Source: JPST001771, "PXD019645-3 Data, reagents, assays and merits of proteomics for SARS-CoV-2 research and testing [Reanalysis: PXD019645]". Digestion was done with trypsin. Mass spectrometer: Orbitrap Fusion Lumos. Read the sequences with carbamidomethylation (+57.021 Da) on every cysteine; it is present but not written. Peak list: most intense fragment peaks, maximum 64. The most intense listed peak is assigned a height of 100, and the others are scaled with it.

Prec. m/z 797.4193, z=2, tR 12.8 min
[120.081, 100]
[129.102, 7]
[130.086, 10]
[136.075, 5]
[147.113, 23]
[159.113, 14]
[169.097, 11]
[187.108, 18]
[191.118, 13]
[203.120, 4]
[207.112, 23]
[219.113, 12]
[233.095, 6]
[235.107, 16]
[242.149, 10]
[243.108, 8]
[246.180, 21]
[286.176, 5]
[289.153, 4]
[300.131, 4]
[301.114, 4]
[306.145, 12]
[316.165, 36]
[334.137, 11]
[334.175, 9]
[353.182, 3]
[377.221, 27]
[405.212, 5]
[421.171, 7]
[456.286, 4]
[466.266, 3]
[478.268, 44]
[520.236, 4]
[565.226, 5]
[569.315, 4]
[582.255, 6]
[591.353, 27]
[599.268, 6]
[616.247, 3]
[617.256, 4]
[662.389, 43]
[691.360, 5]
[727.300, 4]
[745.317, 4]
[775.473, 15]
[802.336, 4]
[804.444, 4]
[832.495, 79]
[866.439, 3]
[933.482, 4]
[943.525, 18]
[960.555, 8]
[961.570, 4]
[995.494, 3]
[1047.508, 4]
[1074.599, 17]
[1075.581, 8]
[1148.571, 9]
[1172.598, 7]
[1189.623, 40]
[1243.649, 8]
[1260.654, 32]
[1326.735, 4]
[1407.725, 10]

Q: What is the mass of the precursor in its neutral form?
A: Evaluating 2 × (m/z − 1.00728) gives 1592.824 Da.

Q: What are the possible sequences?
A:
* VSFADNQGLALTMVK (confidence 99%)

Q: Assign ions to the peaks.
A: 120.081 -> Imm-F, 832.495 -> y8, 478.268 -> y4, 662.389 -> y6, 1189.623 -> y11, 316.165 -> b3-H2O, 1260.654 -> y12, 377.221 -> y3, 591.353 -> y5, 147.113 -> y1, 207.112 -> internal SF-CO, 246.180 -> y2, 187.108 -> b2, 943.525 -> y9-NH3, 1074.599 -> y10, 235.107 -> internal SF, 775.473 -> y7, 159.113 -> a2, 191.118 -> internal FA-CO, 306.145 -> internal SFA, 219.113 -> internal FA, 334.137 -> internal FAD, 169.097 -> b2-H2O, 242.149 -> internal GLA, 130.086 -> y1-NH3, 1407.725 -> y13, 334.175 -> b3, 960.555 -> y9, 243.108 -> internal NQ, 129.102 -> y1-H2O, 1172.598 -> y11-NH3, 421.171 -> internal SFAD, 233.095 -> internal TM, 405.212 -> b4, 286.176 -> internal ALT, 745.317 -> b7-NH3, 301.114 -> internal ADN, 802.336 -> b8-NH3, 520.236 -> b5, 617.256 -> b6-NH3, 300.131 -> internal NQG

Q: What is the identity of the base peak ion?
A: The peak at m/z 120.081 comes from Imm-F, that is, the immonium ion of phenylalanine.

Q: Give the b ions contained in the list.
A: b2, b3, b4 and b5.